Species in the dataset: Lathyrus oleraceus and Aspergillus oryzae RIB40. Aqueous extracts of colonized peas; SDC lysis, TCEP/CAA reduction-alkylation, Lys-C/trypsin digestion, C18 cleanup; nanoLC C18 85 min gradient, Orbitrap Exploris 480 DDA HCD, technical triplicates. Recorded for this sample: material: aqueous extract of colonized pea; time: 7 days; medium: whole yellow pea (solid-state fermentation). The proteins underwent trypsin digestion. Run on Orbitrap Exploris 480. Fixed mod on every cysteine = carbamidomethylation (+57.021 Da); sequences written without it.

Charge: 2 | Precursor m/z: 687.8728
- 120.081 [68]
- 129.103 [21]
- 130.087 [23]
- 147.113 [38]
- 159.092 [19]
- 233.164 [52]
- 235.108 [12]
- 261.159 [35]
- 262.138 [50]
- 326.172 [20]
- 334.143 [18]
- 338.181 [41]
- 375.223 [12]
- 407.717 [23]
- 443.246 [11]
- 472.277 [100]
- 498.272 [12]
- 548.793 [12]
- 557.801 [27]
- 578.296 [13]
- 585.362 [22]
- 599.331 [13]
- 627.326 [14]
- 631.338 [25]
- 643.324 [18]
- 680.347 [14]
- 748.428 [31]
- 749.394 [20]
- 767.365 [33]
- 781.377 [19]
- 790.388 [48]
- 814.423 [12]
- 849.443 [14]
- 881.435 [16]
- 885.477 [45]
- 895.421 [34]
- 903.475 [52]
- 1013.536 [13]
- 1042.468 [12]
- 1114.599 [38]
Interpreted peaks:
120.08 → imm. F
129.10 → y1-H2O
130.09 → y1-NH3
147.11 → y1
233.16 → a2
261.16 → b2
262.14 → y2
326.17 → PLD internal
375.22 → y3
443.25 → y7²⁺
472.28 → y4
498.27 → y8-H2O²⁺
548.79 → b9-NH3²⁺
557.80 → y9²⁺
585.36 → y5
599.33 → a5
627.33 → b5
631.34 → y10²⁺
748.43 → y6
790.39 → b6
885.48 → y7
903.48 → b7
1013.54 → y8
1114.60 → y9
Peptide call: LFTQHYLPLDK
Confidence: 99%
Close rivals: none
Error: -2.4 ppm; Bond coverage: 10 of 10; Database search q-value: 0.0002; Species: Aspergillus oryzae; Measured neutral mass: 1373.731 Da